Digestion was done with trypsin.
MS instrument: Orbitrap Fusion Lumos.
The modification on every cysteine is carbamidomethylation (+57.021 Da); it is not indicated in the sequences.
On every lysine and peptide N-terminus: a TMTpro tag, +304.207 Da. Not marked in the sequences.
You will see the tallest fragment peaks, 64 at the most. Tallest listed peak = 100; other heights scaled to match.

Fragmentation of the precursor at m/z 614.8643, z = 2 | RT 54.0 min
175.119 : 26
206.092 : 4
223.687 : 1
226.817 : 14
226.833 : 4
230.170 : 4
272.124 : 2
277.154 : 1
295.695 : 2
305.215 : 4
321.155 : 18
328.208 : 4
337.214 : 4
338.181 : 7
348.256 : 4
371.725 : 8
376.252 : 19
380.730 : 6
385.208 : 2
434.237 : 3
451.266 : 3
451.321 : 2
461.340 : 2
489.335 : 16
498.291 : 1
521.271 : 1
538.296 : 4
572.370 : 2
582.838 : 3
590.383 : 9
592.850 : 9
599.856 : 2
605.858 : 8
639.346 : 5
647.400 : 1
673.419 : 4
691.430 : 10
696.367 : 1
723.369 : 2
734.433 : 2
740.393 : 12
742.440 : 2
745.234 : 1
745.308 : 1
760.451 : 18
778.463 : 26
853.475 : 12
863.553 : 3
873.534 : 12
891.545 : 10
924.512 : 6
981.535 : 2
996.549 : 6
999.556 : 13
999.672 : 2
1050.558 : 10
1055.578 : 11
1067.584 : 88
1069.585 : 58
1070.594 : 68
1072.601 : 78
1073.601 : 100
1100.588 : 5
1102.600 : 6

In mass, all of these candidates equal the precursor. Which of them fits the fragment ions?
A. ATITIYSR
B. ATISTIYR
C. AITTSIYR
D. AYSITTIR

C (AITTSIYR).

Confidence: high, 99%
Assignments: 175.119 y(1)+, 305.215 whole tag, 321.155 y(2)-NH3+, 338.181 y(2)+, 348.256 a(1)+, 376.252 b(1)+, 434.237 y(3)-NH3+, 451.266 y(3)+, 461.340 a(2)+, 489.335 b(2)+, 521.271 y(4)-NH3+, 538.296 y(4)+, 572.370 b(3)-H2O+, 590.383 b(3)+, 605.858 p-H2O++, 639.346 y(5)+, 673.419 b(4)-H2O+, 691.430 b(4)+, 723.369 y(6)-NH3+, 740.393 y(6)+, 760.451 b(5)-H2O+, 778.463 b(5)+, 853.475 y(7)+, 863.553 a(6)+, 873.534 b(6)-H2O+, 891.545 b(6)+